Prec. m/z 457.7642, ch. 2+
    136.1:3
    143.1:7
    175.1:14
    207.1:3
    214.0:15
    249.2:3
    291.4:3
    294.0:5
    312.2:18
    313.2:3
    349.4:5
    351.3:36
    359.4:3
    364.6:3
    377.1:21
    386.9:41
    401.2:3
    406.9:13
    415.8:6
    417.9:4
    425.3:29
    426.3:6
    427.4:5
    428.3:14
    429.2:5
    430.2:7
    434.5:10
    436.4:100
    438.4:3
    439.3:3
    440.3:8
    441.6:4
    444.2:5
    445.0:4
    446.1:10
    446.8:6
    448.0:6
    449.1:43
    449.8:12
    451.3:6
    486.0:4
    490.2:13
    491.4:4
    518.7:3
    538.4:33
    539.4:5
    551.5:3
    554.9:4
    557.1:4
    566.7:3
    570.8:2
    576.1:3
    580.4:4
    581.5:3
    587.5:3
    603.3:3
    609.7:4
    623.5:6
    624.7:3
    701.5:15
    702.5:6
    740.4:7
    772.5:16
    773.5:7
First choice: SFAALHLR
Confidence in the match: 85%
Modifications: none | Error: +0.5 ppm | Cleavages seen: 3 of 7 | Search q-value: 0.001 | Source protein: SET domain-containing protein (30M24.180, Q586S3) | Protein positions: 210-217 | Species: Trypanosoma brucei
Peak labels: 175.1 is y1 | 425.3 is y3 | 538.4 is y4 | 377.1 is b4 | 490.2 is b5 | 740.4 is b7 | 207.1 is a2 | 449.1 is precursor-H2O++ | 426.3 is y3 iso1 | 491.4 is b5 iso1 | 539.4 is y4 iso1

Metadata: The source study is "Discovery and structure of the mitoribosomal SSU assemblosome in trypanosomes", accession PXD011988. The sample was obtained from Trypanosoma brucei brucei TREU927. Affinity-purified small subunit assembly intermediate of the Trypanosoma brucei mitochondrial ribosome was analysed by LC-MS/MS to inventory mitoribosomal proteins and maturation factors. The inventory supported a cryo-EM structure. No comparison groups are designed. Recorded for this sample: strain: TREU927; material: affinity-purified mitoribosomal small subunit assembly intermediate. Cleavage enzyme: trypsin. The experiment used LTQ Orbitrap Elite as its mass spectrometer. MS2 resolution: low (0.5 m/z tolerance).